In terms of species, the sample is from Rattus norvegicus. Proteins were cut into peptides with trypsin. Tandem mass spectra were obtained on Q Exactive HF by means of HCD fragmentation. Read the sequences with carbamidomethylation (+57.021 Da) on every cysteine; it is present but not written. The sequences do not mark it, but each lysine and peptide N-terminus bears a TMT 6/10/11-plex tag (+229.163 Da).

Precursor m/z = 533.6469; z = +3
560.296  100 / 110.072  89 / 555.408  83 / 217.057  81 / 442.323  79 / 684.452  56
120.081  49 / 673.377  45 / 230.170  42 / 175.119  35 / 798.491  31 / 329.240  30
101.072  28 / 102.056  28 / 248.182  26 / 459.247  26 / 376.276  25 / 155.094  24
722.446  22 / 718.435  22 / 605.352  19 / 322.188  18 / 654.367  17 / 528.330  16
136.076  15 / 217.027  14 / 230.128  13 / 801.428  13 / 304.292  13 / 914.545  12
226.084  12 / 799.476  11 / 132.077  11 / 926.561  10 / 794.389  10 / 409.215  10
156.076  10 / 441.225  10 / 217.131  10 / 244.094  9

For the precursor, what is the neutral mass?
1597.919 Da; that is (m/z − 1.00728) times 3.

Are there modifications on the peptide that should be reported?
The answer is no.

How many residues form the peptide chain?
Peptide length = 11 residues.

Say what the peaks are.
y1 +R = 175.119 | y2 +F = 322.188 | y3 +H = 459.247 | y3++ = 230.128 | y4 +T = 560.296 | y5 +I = 673.377 | b1 +V = 329.240 | b2 +L = 442.323 | b3 +L = 555.408 | b4 +E = 684.452 | b5 +N = 798.491 | b6 +Q = 926.561 | EN-H2O internal = 226.084 | EN internal = 244.094 | Imm-Q = 101.072 | Imm-E = 102.056 | Imm-H = 110.072 | Imm-F = 120.081 | whole tag = 230.170

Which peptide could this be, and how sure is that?
VLLENQITHFR (prob. 99%)